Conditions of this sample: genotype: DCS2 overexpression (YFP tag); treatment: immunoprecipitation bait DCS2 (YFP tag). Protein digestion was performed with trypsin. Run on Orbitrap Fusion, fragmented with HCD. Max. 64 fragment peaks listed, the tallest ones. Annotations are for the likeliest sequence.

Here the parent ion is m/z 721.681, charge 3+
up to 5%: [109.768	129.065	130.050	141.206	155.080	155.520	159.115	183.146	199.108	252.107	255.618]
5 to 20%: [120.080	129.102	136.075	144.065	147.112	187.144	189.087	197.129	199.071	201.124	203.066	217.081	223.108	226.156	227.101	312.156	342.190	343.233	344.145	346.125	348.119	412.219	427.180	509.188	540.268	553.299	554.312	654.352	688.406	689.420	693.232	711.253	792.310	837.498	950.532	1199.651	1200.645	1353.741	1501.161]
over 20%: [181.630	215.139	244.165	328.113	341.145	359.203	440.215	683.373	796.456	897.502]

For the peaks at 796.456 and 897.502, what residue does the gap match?
Delta = 101.046; match: threonine (T) (residue mass 101.048).

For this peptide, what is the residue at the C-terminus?
K (lysine).

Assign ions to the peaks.
147.11 y1 | 244.17 y2 | 343.23 y3 | 683.37 y6 | 342.19 y6^2+ | 796.46 y7 | 897.50 y8 | 217.08 b2 | 346.13 b3 | 509.19 b4 | 711.25 b6 | 129.10 y1-18 | 226.16 y2-18 | 554.31 y10-18^2+ | 199.07 b2-18 | 328.11 b3-18 | 693.23 b6-18 | 792.31 b7-18 | 189.09 a2 | 187.14 LT-28 internal | 197.13 VP internal | 199.11 PE-28 internal | 203.07 DS internal | 215.14 LT internal | 227.10 PE internal | 341.15 PEN internal | 344.15 LDD internal | 440.22 PENV internal | 136.08 immonium Y

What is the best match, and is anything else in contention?
DTEYDSVLDDLTLPENVPK (99%)